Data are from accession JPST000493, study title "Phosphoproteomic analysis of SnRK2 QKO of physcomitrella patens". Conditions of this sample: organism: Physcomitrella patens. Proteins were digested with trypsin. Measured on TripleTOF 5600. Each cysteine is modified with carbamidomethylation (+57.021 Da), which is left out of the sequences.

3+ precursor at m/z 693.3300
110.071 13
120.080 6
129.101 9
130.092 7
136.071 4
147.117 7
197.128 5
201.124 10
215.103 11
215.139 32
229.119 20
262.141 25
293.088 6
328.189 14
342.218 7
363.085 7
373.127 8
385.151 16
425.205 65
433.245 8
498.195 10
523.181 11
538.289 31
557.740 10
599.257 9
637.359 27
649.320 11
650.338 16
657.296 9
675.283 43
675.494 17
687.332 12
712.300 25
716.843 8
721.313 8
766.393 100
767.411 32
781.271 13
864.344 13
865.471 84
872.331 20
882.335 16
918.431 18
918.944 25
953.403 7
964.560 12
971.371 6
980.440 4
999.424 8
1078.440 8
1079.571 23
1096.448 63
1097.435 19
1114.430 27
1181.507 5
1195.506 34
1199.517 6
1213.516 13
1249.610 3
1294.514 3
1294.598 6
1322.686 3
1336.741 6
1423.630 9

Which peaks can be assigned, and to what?
y2 262.141 | y3 425.205 | y4 538.289 | y5 637.359 | y6 766.393 | y7 865.471 | y9 1079.571 | y16++ 918.431 | b9 999.424 | b11 1213.516 | b13++ 721.313 | y1-H2O 129.101 | b3-H2O 385.151 | b8-H2O 882.335 | b10-H2O 1096.448 | b11-H2O 1195.506 | b13-H2O 1423.630 | a2 215.139 | precursor-H2O+++ 687.332 | int TV 201.124 | int VD 215.103 | int VE 229.119 | int VVE 328.189 | imm. H 110.071

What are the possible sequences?
EICSDHGTVDVVEVIYDK - 0.99

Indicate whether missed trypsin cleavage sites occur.
None present.

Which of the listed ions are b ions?
b9, b11 and b13.

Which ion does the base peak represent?
The ion y6 accounts for m/z 766.393: the last 6 residues (EVIYDK), charge 1+.